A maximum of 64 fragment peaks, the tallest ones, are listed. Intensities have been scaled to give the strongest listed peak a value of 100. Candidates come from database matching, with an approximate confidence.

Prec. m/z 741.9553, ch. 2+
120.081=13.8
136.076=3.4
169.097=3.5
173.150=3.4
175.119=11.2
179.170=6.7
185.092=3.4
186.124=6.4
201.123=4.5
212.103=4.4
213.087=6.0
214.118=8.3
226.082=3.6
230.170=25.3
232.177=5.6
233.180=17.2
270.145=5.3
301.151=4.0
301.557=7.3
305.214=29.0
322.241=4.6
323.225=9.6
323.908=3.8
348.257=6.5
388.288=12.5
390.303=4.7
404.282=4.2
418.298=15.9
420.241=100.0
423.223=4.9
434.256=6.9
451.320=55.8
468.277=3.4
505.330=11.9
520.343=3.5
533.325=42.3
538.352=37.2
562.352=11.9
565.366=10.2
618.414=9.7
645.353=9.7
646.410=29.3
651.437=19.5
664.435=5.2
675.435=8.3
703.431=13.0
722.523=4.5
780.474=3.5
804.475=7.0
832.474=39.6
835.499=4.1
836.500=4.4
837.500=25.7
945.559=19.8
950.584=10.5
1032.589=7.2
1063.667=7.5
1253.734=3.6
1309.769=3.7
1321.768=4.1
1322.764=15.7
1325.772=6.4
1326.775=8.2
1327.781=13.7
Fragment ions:
m/z 451.320: y1
m/z 538.352: y2
m/z 651.437: y3
m/z 780.474: y4
m/z 837.500: y5
m/z 950.584: y6
m/z 1063.667: y7
m/z 420.241: b1
m/z 533.325: b2
m/z 646.410: b3
m/z 703.431: b4
m/z 832.474: b5
m/z 945.559: b6
m/z 1032.589: b7
m/z 520.343: y2-H2O
m/z 505.330: a2
m/z 618.414: a3
m/z 675.435: a4
m/z 804.475: a5
m/z 201.123: internal-LS
m/z 305.214: intact tag
Candidate sequences:
- (+304.21)-DLLGELSK(+304.21), 99%
Modifications: a TMTpro tag on the N-terminus and a TMTpro tag on K8; Elemental formula: C54[13C]14H117N11[15N]4O20; Calculated mass: 1481.8950 Da; Precursor mass error: +0.7 ppm; Bond coverage: 7 of 7; Precursor neutral mass: 1481.896 Da

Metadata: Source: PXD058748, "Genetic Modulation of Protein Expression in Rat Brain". The sample originates from Rattus norvegicus. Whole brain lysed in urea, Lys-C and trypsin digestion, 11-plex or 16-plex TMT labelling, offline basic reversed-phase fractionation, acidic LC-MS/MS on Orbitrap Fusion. Conditions of this sample: material: whole brain. Protease for the digest: trypsin. Instrument: Orbitrap Fusion (fragmentation by HCD).